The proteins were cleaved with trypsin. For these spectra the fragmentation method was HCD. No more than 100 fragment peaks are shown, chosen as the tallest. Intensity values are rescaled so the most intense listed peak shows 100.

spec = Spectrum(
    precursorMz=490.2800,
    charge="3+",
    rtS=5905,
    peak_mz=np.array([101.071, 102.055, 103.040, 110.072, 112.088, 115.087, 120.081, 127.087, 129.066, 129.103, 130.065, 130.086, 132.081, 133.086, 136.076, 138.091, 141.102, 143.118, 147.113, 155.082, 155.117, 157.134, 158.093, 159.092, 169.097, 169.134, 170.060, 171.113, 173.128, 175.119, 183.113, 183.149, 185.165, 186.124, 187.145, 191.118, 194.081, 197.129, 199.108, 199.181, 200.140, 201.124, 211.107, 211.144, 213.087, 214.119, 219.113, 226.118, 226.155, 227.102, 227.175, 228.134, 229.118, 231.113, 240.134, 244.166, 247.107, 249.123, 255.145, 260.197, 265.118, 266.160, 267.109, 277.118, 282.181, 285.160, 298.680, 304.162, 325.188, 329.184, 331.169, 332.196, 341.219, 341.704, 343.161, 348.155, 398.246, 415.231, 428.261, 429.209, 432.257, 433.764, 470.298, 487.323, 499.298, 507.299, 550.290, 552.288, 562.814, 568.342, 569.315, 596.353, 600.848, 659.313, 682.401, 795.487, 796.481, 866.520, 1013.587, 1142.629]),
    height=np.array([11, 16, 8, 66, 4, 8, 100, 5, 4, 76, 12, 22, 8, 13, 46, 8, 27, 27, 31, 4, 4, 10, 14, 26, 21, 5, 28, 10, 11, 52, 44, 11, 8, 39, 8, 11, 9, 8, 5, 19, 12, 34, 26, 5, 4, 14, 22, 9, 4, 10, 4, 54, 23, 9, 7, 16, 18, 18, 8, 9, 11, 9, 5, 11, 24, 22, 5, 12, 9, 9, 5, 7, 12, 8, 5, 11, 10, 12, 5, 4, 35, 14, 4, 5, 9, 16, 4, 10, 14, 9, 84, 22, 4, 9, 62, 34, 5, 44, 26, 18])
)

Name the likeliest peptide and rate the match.
LNVEFALIHKER
Match confidence: almost certain, 99%

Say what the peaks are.
E immonium: 102.055
H immonium: 110.072
R-17 immonium: 112.088
F immonium: 120.081
y1-17: 158.093
y1: 175.119
internal-NV-28: 186.124
internal-FA-28: 191.118
internal-LI-28: 199.181
a2: 200.140
internal-VE-28: 201.124
b2-17: 211.107
internal-NV: 214.119
internal-FA: 219.113
internal-LI: 227.175
b2: 228.134
internal-VE: 229.118
internal-EF-28: 249.123
internal-HK: 266.160
internal-EF: 277.118
y4^2+: 285.160
y2: 304.162
internal-FAL: 332.196
y5^2+: 341.704
internal-NVE: 343.161
internal-EFA: 348.155
y6^2+: 398.246
y3-17: 415.231
y3: 432.257
y7^2+: 433.764
y8^2+: 507.299
y4-17: 552.288
y9-18^2+: 562.814
y4: 569.315
y5: 682.401
y6: 795.487
y7: 866.520
y8: 1013.587
y9: 1142.629

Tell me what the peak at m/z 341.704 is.
For m/z 341.704, the assignment is y5^2+: the last 5 residues (IHKER), charge 2+.

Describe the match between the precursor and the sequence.
Since the calculated m/z is 490.2805, the error works out to -1.1 ppm.

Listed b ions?
b2.

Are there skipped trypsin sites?
Number missed: 1, directly after K10.